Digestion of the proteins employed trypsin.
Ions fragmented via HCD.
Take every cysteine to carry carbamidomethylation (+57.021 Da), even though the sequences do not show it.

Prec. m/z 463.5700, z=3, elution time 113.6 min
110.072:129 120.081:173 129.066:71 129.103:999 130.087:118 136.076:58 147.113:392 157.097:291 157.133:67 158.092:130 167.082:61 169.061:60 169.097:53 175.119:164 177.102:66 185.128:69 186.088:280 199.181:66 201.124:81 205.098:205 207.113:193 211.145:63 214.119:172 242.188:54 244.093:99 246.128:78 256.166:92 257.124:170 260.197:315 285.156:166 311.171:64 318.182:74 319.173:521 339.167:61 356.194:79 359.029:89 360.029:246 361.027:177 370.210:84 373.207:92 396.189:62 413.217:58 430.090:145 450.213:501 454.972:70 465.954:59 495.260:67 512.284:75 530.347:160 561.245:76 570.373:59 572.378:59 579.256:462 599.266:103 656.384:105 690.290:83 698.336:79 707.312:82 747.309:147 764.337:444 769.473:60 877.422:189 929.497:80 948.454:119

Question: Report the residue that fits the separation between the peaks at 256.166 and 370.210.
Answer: They sit 114.044 apart, and that matches asparagine (N) (residue mass 114.043).

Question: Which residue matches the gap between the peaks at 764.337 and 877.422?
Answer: Measured gap 113.085 versus residue mass 113.084: a match to leucine or isoleucine (L/I).

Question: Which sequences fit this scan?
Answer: GVVNAALGQEMGSR [secure, 99%]

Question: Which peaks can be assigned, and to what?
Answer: 175.119 y1+, 319.173 y3+, 450.213 y4+, 579.256 y5+, 707.312 y6+, 764.337 y7+, 877.422 y8+, 948.454 y9+, 157.097 b2+, 256.166 b3+, 370.210 b4+, 512.284 b6+, 158.092 y1-NH3+, 561.245 y5-H2O+, 690.290 y6-NH3+, 747.309 y7-NH3+, 495.260 b6-NH3+, 129.103 a2+, 157.133 AL-CO internal, 185.128 AL internal, 186.088 NA internal, 214.119 VN internal, 257.124 NAA internal, 285.156 VNA internal, 356.194 VNAA internal

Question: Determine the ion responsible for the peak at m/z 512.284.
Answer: The peak at m/z 512.284 is the ion b6+, which here means the first 6 residues (GVVNAA), charge 1+.

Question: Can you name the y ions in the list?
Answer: y1, y3, y4, y5, y6, y7, y8 and y9.